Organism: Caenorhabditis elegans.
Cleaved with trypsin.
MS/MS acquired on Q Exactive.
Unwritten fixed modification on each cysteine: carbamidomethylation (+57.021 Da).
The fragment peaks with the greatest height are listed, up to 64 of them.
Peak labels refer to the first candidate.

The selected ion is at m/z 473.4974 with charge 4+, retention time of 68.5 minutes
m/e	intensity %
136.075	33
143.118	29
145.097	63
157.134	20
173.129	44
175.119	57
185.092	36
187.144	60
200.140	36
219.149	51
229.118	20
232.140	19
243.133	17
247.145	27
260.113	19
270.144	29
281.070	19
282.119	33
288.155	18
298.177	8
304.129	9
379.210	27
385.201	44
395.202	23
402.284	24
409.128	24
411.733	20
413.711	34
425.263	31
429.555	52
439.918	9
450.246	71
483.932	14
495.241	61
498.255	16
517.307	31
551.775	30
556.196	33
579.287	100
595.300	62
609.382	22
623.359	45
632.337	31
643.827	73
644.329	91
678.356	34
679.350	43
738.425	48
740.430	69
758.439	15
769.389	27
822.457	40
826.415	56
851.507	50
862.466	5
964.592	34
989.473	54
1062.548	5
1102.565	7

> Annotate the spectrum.
175.119 [y1 +R], 402.284 [y3 +VK], 517.307 [y4 +D], 632.337 [y5 +D], 769.389 [y6 +H], 385.201 [y6^2], 826.415 [y7 +G], 413.711 [y7^2], 989.473 [y8 +Y], 495.241 [y8^2], 1102.565 [y9 +I], 595.300 [y10^2 +S], 643.827 [y11^2 +P], 429.555 [y11^3], 679.350 [y12^2 +A], 247.145 [b2 +VF], 219.149 [a2], 270.144 [SSI-18 internal], 288.155 [SSI internal], 298.177 [PSI internal], 136.075 [Y immonium], 644.329 [y11^2 13C]

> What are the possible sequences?
1. VFSSIAPSIYGHDDVKR, probability 99%

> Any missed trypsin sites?
Number missed: 1, directly after K16.